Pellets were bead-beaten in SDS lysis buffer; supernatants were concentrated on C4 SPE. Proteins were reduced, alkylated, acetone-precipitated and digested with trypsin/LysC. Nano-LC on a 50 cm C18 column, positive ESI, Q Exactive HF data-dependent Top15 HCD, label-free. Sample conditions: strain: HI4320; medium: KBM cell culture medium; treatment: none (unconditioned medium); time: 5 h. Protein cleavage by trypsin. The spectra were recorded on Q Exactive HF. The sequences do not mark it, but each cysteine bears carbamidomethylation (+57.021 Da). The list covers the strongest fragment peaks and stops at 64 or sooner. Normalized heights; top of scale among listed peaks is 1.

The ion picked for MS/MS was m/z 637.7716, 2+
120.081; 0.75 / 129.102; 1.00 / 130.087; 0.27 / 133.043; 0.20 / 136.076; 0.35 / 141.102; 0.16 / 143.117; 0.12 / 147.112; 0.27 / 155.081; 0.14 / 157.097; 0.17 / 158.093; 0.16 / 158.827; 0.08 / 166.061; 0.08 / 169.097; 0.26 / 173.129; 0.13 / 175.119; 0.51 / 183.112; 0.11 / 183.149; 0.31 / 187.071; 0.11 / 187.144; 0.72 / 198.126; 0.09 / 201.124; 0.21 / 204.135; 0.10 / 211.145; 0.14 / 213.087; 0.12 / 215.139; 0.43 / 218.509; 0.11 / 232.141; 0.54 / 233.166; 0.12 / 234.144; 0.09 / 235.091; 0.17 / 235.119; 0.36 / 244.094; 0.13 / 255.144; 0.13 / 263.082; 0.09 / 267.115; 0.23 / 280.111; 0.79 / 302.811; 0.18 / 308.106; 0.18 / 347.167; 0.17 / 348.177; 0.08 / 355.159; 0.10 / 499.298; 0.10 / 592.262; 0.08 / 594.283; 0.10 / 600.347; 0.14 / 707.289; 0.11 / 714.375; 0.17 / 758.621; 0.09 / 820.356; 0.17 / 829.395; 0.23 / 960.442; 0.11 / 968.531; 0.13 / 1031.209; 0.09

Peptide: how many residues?
Residue count: 10.

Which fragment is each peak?
120.081 is F immonium | 129.102 is y1-H2O | 130.087 is y1-NH3 | 133.043 is a1 | 147.112 is y1 | 234.144 is y2 | 280.111 is a2 | 308.106 is b2 | 592.262 is y5 | 707.289 is y6 | 820.356 is y7

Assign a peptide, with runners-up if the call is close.
CFFIDDENSK
Est. probability: 99%